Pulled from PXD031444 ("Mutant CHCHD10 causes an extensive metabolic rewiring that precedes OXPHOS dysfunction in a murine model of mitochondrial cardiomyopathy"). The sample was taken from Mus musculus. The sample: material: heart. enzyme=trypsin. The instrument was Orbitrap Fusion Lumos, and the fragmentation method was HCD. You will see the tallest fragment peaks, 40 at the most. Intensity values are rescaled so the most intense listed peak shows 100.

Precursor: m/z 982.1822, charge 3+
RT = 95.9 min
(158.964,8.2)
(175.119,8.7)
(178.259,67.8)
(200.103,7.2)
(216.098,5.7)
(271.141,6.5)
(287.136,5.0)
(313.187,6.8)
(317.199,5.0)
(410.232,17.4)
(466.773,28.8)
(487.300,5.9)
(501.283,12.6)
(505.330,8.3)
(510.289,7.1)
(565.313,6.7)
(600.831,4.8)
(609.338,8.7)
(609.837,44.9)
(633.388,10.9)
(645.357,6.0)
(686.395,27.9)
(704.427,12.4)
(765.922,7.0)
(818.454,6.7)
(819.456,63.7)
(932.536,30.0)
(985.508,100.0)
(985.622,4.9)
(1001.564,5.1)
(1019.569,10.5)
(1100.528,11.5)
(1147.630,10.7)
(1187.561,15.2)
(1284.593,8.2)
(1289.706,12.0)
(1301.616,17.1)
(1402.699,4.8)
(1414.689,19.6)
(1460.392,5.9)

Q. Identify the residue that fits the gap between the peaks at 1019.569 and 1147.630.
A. The distance between the peaks is 128.061, which fits the residue mass of glutamine (Q), 128.059.

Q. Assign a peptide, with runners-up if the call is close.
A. [TMTpro]-SLQADISQAAQIINSDPSDAQQALR
Est. probability: 99%

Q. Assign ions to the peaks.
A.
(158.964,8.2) ?
(175.119,8.7) y(1)
(178.259,67.8) ?
(200.103,7.2) int. QA
(216.098,5.7) int. SQ
(271.141,6.5) int. QAA
(287.136,5.0) int. SQA
(313.187,6.8) int. LQA
(317.199,5.0) ?
(410.232,17.4) ?
(466.773,28.8) ?
(487.300,5.9) y(4)
(501.283,12.6) ?
(505.330,8.3) b(2)
(510.289,7.1) ?
(565.313,6.7) ?
(600.831,4.8) ?
(609.338,8.7) ?
(609.837,44.9) ?
(633.388,10.9) b(3)
(645.357,6.0) ?
(686.395,27.9) y(6)
(704.427,12.4) b(4)
(765.922,7.0) ?
(818.454,6.7) ?
(819.456,63.7) b(5)
(932.536,30.0) b(6)
(985.508,100.0) y(9)
(985.622,4.9) ?
(1001.564,5.1) b(7)-H2O
(1019.569,10.5) b(7)
(1100.528,11.5) y(10)
(1147.630,10.7) b(8)
(1187.561,15.2) y(11)
(1284.593,8.2) y(12)-NH3
(1289.706,12.0) b(10)
(1301.616,17.1) y(12)
(1402.699,4.8) ?
(1414.689,19.6) y(13)
(1460.392,5.9) ?

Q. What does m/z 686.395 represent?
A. The signal at m/z 686.395 is annotated y(6): the last 6 residues (AQQALR), charge 1+.

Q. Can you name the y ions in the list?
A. y1, y4, y6, y9, y10, y11, y12 and y13.

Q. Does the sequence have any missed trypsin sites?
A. It has none.